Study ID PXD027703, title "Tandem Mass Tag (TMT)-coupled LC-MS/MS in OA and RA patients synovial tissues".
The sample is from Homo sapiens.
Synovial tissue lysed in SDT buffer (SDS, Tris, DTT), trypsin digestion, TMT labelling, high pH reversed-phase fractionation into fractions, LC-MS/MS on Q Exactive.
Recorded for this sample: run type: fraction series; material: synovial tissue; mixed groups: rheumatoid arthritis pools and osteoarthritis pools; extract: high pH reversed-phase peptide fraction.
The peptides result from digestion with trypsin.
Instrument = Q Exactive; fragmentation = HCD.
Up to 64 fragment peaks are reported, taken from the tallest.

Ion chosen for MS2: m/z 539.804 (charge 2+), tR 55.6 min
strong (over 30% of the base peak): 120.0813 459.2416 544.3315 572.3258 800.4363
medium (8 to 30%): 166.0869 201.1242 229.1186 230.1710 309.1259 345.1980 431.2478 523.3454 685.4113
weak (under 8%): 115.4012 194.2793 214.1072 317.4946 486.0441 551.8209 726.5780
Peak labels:
166.0869: y1 +F
345.1980: b1 +(tmt)-D
459.2416: b2 +N
572.3258: b3 +I
685.4113: b4 +I
800.4363: b5 +D
431.2478: a2
544.3315: a3
201.1242: int(ID-CO)
229.1186: int(ID)
120.0813: Imm-F
230.1710: whole tag
Sequence: (tmt)-DNIIDLF (0.99)
PTMs: a TMT 6/10/11-plex tag on the N-terminus
Molecular formula: C47[13C]4H80N9[15N]O15
Monoisotopic mass: 1077.5909 Da
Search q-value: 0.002
Protein match: Eukaryotic translation initiation factor 3 subunit E (EIF3E, P60228)
Species: Homo sapiens
Measured neutral mass: 1077.593 Da
Order not shown by the fragments: none